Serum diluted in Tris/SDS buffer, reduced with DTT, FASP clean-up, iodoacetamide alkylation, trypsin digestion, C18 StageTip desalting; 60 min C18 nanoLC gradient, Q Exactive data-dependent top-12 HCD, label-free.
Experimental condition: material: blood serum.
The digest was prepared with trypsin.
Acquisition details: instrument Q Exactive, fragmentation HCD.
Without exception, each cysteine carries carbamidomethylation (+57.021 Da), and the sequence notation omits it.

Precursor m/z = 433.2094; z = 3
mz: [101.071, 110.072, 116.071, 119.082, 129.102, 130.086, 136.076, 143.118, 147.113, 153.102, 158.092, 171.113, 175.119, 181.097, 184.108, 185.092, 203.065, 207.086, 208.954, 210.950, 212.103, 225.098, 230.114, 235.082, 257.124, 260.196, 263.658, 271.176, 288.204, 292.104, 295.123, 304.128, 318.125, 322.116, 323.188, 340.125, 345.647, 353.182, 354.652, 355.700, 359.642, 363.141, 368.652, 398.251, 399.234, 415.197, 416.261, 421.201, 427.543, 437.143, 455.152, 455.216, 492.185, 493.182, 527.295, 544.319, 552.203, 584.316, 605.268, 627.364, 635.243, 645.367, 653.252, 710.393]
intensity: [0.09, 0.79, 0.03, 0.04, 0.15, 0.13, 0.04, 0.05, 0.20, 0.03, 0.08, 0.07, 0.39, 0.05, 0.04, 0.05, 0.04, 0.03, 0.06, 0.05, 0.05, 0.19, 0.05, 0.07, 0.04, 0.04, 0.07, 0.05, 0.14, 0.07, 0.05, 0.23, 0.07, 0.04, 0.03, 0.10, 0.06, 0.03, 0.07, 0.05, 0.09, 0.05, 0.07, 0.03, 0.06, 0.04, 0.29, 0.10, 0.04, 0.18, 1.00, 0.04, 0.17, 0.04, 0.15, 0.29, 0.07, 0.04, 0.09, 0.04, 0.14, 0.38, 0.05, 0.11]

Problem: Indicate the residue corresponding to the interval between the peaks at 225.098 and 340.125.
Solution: With a residue mass of 115.027, aspartate (D) matches the gap of 115.027.

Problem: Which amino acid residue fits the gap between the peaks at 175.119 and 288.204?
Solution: Difference 113.085, in line with leucine or isoleucine (L/I) (residue mass 113.084).

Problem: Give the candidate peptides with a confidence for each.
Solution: HSDDPTTQQIR
Certainty: 99%
Competing matches: n/a

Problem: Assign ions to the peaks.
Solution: 455.152 (b4), 110.072 (immonium H), 175.119 (y1), 645.367 (y5), 544.319 (y4), 416.261 (y3), 225.098 (b2), 437.143 (b4-H2O), 527.295 (y4-NH3), 288.204 (y2), 635.243 (b6-H2O), 340.125 (b3), 101.071 (immonium Q), 158.092 (y1-NH3), 552.203 (b5), 318.125 (b6-H2O^2+), 368.652 (b7-H2O^2+), 399.234 (y3-NH3), 230.114 (internal TQ), 653.252 (b6), 271.176 (y2-NH3), 212.103 (internal TQ-H2O), 322.116 (b3-H2O), 203.065 (internal SD), 257.124 (internal QQ), 323.188 (y5^2+), 398.251 (y3-H2O), 207.086 (b2-H2O)

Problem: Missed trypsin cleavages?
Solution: None present.

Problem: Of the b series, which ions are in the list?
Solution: b2, b3, b4, b5 and b6.

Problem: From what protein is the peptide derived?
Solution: Apolipoprotein B-100 (apoba, A0A1S3SQ44), residues 589 to 599.

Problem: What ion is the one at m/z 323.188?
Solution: What appears at m/z 323.188 is y5^2+, namely the last 5 residues (TQQIR), charge 2+.